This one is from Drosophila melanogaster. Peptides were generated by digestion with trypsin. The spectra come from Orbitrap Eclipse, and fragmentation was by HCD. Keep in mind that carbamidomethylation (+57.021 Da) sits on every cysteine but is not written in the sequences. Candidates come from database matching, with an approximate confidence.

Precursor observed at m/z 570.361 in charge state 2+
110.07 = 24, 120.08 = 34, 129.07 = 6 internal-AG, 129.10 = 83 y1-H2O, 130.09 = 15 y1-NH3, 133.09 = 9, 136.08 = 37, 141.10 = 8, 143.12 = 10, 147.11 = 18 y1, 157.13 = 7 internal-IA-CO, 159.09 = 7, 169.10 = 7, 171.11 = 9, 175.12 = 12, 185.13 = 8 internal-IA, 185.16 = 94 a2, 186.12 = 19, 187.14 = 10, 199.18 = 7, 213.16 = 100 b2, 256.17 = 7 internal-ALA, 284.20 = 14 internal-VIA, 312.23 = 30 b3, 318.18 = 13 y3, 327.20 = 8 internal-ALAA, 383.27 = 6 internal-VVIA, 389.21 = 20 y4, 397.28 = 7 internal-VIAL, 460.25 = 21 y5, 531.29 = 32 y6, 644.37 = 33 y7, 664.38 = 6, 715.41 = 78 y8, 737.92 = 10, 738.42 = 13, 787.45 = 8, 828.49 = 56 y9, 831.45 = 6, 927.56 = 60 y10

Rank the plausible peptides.
#1 LVVIALAAAGNK	confident, 99%

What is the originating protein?
Chromosome transmission fidelity 4 (Ctf4, Q494K2), residues 469 to 480; the same sequence is also encoded elsewhere (other genes: 1).